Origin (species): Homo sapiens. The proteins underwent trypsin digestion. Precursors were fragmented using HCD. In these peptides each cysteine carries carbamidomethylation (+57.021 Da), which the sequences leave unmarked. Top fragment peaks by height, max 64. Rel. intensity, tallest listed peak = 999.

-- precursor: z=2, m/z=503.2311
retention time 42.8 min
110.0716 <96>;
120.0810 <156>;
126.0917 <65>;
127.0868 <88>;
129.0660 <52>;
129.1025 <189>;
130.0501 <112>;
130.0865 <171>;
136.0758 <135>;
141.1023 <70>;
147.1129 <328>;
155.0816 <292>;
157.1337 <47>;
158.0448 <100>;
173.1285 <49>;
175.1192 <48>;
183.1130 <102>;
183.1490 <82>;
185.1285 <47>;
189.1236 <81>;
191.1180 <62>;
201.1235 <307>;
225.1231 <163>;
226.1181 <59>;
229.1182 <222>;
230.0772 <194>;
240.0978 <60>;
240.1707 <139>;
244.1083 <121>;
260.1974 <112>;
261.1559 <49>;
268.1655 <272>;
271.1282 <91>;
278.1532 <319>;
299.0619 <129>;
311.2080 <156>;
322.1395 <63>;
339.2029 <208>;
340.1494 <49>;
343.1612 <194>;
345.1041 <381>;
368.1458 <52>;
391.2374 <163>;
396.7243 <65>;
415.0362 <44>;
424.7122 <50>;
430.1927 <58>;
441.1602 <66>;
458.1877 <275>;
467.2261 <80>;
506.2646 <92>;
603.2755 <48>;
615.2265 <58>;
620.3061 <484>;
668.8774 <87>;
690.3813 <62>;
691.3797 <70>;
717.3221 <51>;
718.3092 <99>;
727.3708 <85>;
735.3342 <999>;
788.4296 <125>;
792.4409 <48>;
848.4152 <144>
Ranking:
1. (+42.01)-DLDNDLMK (confidence 0.99)
PTMs: acetylation on the N-terminus
Calculated monoisotopic mass: 1004.4485 Da
Precursor mass error: -0.8 ppm
Observed mass: 1004.448 Da
Annotated peaks:
y1+ +K 147.1129
y2+ +M 278.1532
y3+ +L 391.2374
y4+ +D 506.2646
y5+ +N 620.3061
y6+ +D 735.3342
y7+ +L 848.4152
y7++ 424.7122
b1+ +(+42.01)-D 158.0448
b2+ +L 271.1282
b5+ +DND 615.2265
y1-H2O+ 129.1025
y1-NH3+ 130.0865
y5-NH3+ 603.2755
y6-H2O+ 717.3221
y6-NH3+ 718.3092
b3-H2O+ 368.1458
a1+ 130.0501
internal-LDN 343.1612
internal-DND 345.1041
internal-LDND 458.1877